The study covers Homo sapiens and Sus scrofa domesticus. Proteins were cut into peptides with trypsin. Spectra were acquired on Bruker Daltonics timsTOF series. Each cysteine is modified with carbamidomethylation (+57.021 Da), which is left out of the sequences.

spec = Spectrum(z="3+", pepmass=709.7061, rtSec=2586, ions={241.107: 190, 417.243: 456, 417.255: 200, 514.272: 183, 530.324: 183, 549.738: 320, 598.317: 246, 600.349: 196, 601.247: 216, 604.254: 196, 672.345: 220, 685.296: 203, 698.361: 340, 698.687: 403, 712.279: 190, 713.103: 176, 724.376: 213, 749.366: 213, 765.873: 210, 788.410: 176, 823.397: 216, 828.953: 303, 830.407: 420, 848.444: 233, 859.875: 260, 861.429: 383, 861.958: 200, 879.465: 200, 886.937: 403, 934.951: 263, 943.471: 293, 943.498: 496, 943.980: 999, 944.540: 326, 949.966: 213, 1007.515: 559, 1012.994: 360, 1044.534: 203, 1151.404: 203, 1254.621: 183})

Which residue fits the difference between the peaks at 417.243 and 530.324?
Gap 113.081: leucine or isoleucine (L/I), residue mass 113.084.

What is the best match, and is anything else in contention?
LQLNEDELKQQEELIER, 0.99

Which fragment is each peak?
y3 at 417.243, y4 at 530.324, b5 at 598.317, y6 at 788.410, y14(2+) at 886.937, y15-NH3(2+) at 934.951, y15(2+) at 943.471, y16(2+) at 1007.515, y8 at 1044.534

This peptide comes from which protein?
Polypeptide N-acetylgalactosaminyltransferase 4 (GALNT4, Q8N4A0, Homo sapiens), residues 83 to 99.